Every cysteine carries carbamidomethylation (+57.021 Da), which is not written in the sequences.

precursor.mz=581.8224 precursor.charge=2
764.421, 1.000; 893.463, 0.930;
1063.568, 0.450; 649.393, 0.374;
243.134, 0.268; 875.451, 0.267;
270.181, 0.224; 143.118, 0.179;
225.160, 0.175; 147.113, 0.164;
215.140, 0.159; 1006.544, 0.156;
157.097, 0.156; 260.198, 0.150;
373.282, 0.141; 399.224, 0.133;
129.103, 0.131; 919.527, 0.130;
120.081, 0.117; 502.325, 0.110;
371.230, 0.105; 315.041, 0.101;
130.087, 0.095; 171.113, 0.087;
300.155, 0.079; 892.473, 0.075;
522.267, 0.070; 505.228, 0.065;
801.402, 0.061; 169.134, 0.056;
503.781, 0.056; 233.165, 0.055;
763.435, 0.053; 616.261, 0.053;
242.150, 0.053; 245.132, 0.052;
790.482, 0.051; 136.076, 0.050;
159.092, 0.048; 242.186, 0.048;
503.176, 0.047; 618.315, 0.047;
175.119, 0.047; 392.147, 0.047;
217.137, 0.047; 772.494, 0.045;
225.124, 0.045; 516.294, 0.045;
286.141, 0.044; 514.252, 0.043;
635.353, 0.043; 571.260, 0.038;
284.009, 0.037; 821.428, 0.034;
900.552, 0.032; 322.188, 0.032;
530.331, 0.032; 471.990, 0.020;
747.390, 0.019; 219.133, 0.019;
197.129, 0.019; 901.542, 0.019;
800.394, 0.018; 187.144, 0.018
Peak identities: 147.113 y1 | 260.198 y2 | 373.282 y3 | 502.325 y4 | 649.393 y5 | 764.421 y6 | 893.463 y7 | 1006.544 y8 | 503.781 y8(2+) | 1063.568 y9 | 157.097 b2 | 270.181 b3 | 399.224 b4 | 514.252 b5 | 130.087 y1-NH3 | 747.390 y6-NH3 | 875.451 y7-H2O | 129.103 a2 | 242.186 a3 | 371.230 a4 | 143.118 int GI-CO | 171.113 int GI | 215.140 int IE-CO | 225.124 int IE-H2O | 243.134 int IE | 300.155 int GIE | 392.147 int EN(deam)F | 505.228 int IEN(deam)F | 120.081 imm(F)
Leading candidate: VGIEN(deam)FELLK (very strong, 99%)
Modifications: deamidation on N5 | Molecular formula: C54H87N11O17 | Monoisotopic mass: 1161.6281 Da | Protein: Ribosomal protein S6 kinase alpha-5 (RPS6KA5, O75582) | Protein positions: 44-53 | Organism: Homo sapiens

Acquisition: Source organism: Homo sapiens. The peptides come from proteins digested with trypsin. Peptide fragmentation: HCD.